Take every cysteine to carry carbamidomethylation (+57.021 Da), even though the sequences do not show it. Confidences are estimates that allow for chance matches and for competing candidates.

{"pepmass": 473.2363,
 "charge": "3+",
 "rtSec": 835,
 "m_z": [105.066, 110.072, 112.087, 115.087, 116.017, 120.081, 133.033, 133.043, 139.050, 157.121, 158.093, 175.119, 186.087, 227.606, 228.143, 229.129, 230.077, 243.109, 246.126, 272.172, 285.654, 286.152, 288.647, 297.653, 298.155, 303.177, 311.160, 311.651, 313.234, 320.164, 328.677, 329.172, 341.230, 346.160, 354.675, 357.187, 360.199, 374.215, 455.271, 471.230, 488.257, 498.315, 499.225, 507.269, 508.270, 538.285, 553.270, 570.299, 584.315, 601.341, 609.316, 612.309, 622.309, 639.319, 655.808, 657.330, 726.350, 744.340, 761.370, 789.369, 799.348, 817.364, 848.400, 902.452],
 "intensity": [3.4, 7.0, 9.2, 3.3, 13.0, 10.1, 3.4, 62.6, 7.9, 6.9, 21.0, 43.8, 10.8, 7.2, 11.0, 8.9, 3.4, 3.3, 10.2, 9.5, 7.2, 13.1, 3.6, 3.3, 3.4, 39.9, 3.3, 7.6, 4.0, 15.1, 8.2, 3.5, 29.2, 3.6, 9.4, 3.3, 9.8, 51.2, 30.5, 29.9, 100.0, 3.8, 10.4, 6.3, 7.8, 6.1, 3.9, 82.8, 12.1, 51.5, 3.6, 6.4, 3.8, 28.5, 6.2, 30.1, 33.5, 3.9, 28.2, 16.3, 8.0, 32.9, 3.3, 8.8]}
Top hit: RAINDSCLNAGAR (almost certain, 99%)
PTMs: only the fixed ones
Chemical formula: C55H96N22O20S
Mass error: -1.5 ppm
Cleavages seen: 10 of 12
Source protein: Cell shape-determining protein MreB (mreB, A0A0H3C7V4)
Residues: 121-133
Taxon: Caulobacter vibrioides
Observed mass: 1416.687 Da
What each peak is: 175.119: y1; 303.177: y3; 374.215: y4; 488.257: y5; 601.341: y6; 761.370: y7; 848.400: y8; 228.143: b2; 341.230: b3; 455.271: b4; 570.299: b5; 285.654: b5++; 657.330: b6; 329.172: b6++; 817.364: b7; 158.093: y1-NH3; 229.129: y2-NH3; 286.152: y3-NH3; 357.187: y4-NH3; 471.230: y5-NH3; 584.315: y6-NH3; 744.340: y7-NH3; 553.270: b5-NH3; 639.319: b6-H2O; 320.164: b6-H2O++; 799.348: b7-H2O; 313.234: a3; 789.369: a7; 186.087: int. NA; 230.077: int. ND; 243.109: int. NAG; 112.087: imm(R-NH3); 133.043: imm(C(cam))

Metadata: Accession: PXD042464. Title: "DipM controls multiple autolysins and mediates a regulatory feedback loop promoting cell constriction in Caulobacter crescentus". Species: Caulobacter vibrioides. Proteolysis was carried out with trypsin. Fragment spectra were generated by HCD and measured on Q Exactive Plus.